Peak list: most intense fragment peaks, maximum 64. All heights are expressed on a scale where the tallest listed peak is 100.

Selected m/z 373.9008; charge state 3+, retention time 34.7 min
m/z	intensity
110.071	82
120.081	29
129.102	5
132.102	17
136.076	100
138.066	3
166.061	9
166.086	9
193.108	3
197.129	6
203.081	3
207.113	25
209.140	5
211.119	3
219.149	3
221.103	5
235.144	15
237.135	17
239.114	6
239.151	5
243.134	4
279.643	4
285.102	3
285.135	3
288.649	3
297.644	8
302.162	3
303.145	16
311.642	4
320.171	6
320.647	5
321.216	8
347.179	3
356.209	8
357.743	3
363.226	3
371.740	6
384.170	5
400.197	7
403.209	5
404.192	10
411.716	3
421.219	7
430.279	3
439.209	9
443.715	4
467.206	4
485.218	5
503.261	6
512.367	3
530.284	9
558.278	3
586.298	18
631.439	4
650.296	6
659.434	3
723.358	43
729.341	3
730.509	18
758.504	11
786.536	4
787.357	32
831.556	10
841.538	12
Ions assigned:
y1	132.102
b4	512.367
b5	659.434
b6	758.504
b7²⁺	430.279
y2-H2O	243.134
b2-NH3	239.151
b2-NH3²⁺	120.081
b5-H2O²⁺	321.216
b7-H2O	841.538
a5	631.439
a6	730.509
Possible identities:
1. VRKKFVTEL, strong
Modified residues: none
Chemical formula: C52H90N14O13
Calculated mass: 1118.6812 Da
Share of listed intensity explained: 17%
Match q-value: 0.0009
Source protein: Protein furry homolog-like (FRYL, O94915)
Position in protein: 195-203
Taxon: Homo sapiens
Observed mass: 1118.681 Da
Probable co-eluting peptide: AYVHM(+15.99)VTHF, charge 3, m/z 374.18; its peaks: y1 166.086, y2 303.145, y3 404.192, y4 503.261, y5 650.296, y6 787.357

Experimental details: The sample is from Homo sapiens. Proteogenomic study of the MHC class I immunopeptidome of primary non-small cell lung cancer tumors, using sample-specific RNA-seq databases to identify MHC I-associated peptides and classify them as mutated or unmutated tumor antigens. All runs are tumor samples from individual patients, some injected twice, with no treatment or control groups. Recorded for this sample: material: lung tumor tissue; clinical group: non-small cell lung carcinoma; extract: MHC class I immunoprecipitation (W6/32), eluted peptides. Digestion protocol: none (no protease). Spectra from orbitrap.